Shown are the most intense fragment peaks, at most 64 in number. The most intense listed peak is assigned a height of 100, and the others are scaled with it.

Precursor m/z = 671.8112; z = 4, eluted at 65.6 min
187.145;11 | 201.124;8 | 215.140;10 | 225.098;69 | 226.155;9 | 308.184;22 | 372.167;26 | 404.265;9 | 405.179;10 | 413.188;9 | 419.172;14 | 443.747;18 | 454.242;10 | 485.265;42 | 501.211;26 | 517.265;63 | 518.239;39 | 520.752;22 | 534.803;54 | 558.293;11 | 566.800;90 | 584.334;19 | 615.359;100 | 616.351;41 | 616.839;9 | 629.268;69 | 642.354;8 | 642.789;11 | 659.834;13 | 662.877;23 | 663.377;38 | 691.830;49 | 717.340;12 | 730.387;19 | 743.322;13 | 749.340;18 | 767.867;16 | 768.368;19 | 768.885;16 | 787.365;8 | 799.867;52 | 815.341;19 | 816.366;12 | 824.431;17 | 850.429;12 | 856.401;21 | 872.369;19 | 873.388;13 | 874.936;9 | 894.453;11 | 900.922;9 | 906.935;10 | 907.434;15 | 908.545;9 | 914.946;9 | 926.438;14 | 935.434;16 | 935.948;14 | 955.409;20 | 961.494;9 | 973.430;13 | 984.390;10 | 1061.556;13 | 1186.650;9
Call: SHFEQWGTLTDC(triox)VVM(ox)RDPNTKR, probability 90%
Modified residues: trioxidation on C12 and oxidation on M15 | Monoisotopic mass: 2683.2119 Da | Explained intensity: 72% | Bonds covered: 16 of 21 | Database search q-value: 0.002 | Neutral mass: 2683.216 Da | Residues the ladder does not order: S1-H2, C12-V13, P18-N19, T20-R22
Fragment annotation:
187.145;11 <internal TL-CO> | 201.124;8 <?> | 215.140;10 <internal TL> | 225.098;69 <b_2> | 226.155;9 <?> | 308.184;22 <y_5++> | 372.167;26 <b_3> | 404.265;9 <y_3> | 405.179;10 <internal FEQ> | 413.188;9 <?> | 419.172;14 <internal M(ox)RD> | 443.747;18 <y_7++> | 454.242;10 <?> | 485.265;42 <y_8-CH4SO++> | 501.211;26 <b_4> | 517.265;63 <y_8++> | 518.239;39 <internal VM(ox)RD> | 520.752;22 <?> | 534.803;54 <y_9-CH4SO++> | 558.293;11 <y_9-NH3++> | 566.800;90 <y_9++> | 584.334;19 <?> | 615.359;100 <y_5> | 616.351;41 <?> | 616.839;9 <?> | 629.268;69 <b_5> | 642.354;8 <?> | 642.789;11 <b_11-H2O++> | 659.834;13 <y_11-CH4SO++> | 662.877;23 <?> | 663.377;38 <?> | 691.830;49 <y_11++> | 717.340;12 <y_12-CH4SO++> | 730.387;19 <y_6> | 743.322;13 <?> | 749.340;18 <y_12++> | 767.867;16 <y_13-CH4SO++> | 768.368;19 <y_13-CH4SO++ M+1> | 768.885;16 <?> | 787.365;8 <?> | 799.867;52 <y_13++> | 815.341;19 <b_6> | 816.366;12 <?> | 824.431;17 <?> | 850.429;12 <?> | 856.401;21 <y_14++> | 872.369;19 <b_7> | 873.388;13 <?> | 874.936;9 <y_15-CH4SO++> | 894.453;11 <?> | 900.922;9 <?> | 906.935;10 <y_15++> | 907.434;15 <y_15++ M+1> | 908.545;9 <?> | 914.946;9 <?> | 926.438;14 <y_16-H2O++> | 935.434;16 <y_16++> | 935.948;14 <?> | 955.409;20 <b_8-H2O> | 961.494;9 <?> | 973.430;13 <?> | 984.390;10 <?> | 1061.556;13 <?> | 1186.650;9 <?>

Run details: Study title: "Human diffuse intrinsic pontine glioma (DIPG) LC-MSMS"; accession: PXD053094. Sample species: Homo sapiens. Recorded for this sample: material: anti-Flag immunoprecipitate from whole-cell lysate; extract: Flag affinity pull-down, SDS-PAGE gel bands. Digestion: trypsin. Data were collected with HCD fragmentation on Q Exactive HF.